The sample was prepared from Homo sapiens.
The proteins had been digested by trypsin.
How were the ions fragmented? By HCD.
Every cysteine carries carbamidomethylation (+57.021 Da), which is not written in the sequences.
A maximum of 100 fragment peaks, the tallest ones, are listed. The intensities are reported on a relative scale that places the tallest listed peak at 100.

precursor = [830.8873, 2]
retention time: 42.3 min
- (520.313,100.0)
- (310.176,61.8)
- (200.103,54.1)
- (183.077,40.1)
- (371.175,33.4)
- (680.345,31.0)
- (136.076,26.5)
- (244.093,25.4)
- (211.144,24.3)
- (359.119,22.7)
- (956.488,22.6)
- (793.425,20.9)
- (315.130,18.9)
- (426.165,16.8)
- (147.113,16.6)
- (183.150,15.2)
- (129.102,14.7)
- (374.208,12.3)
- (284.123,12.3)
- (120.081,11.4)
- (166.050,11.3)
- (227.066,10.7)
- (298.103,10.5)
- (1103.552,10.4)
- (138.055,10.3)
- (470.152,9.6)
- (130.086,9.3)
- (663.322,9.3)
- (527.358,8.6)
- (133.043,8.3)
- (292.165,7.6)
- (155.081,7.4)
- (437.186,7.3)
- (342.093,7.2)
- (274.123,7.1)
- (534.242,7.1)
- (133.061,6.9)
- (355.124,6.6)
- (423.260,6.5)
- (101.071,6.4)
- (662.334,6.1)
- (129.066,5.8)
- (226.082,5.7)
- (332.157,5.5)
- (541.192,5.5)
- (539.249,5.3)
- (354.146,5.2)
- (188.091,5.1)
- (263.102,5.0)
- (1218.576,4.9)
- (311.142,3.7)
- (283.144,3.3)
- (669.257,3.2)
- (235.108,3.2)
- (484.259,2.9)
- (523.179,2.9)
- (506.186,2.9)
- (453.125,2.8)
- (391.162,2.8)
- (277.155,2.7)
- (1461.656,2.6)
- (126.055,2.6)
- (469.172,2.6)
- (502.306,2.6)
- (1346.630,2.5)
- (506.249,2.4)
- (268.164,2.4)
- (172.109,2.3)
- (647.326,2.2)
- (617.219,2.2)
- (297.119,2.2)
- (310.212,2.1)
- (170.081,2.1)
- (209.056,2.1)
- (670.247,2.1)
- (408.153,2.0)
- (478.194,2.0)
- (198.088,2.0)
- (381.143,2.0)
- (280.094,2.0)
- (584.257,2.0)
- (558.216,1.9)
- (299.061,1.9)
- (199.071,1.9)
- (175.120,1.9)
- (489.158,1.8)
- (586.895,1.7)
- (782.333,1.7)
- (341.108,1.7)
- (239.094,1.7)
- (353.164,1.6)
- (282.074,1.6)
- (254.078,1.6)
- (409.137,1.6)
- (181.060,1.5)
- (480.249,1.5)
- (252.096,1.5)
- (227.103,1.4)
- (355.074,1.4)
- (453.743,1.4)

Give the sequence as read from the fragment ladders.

Charge 2+ and m/z 830.8873 put the neutral mass of the precursor at 1659.760 Da.

Take water plus a proton (19.018) as the start and read the y series from the C-terminus:
y1 147.113: +128.095 = K
y2 310.176: +163.063 = Y
y3 423.260: +113.084 = L/I
y4 520.313: +97.053 = P
y5 680.345: +160.032 = C(+57.02)
y6 793.425: +113.080 = L/I
y7 956.488: +163.063 = Y
y8 1103.552: +147.064 = F
y9 1218.576: +115.024 = D
y10 1346.630: +128.054 = Q
y11 1461.656: +115.026 = D
Last y ion to whole peptide (MH+): 199.11 = a gap that may be A + Q (this step gives no order)

b series, N-terminal end first, starting from the mass of a proton (1.007):
b2 200.103: +199.096 = a gap that may be A + Q (this step gives no order)
b3 315.130: +115.027 = D
b5 558.216: +243.086 = a gap that may be D + Q, or E + N, or G + W (this step gives no order)

The steps fix <gap 199.096>DQDFYLCPLYK, where a mass stands for residues that they leave open. L = Leu or Ile.

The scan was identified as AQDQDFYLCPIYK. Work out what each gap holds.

199.096 = AQ (calculated 199.096)
Calculated mass 1659.760 Da; observed 1659.760 Da.

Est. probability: 99%
Assignments: 101.071 imm(Q), 120.081 imm(F), 129.102 y1-H2O, 130.086 y1-NH3, 133.043 imm(C(cam)), 136.076 imm(Y), 147.113 y1, 172.109 a2, 183.077 b2-NH3, 183.150 internal PI-CO, 200.103 b2, 211.144 internal PI, 235.108 internal DF-CO, 244.093 internal QD, 263.102 internal DF, 274.123 internal LC, 277.155 internal YL, 283.144 internal FY-CO, 292.165 y2-H2O, 297.119 b3-H2O, 298.103 b3-NH3, 310.176 y2, 311.142 internal FY, 315.130 b3, 359.119 internal DQD, 371.175 internal LCP, 374.208 internal PIY, 391.162 internal QDF, 423.260 y3, 426.165 b4-NH3, 437.186 internal YLC, 484.259 internal LCPI, 502.306 y4-H2O, 506.186 internal DQDF, 520.313 y4, 534.242 internal YLCP, 539.249 internal DFYL, 541.192 b5-NH3, 558.216 b5, 584.257 internal FYLC, 663.322 y5-NH3, 680.345 y5, 793.425 y6, 956.488 y7, 1103.552 y8, 1218.576 y9, 1346.630 y10, 1461.656 y11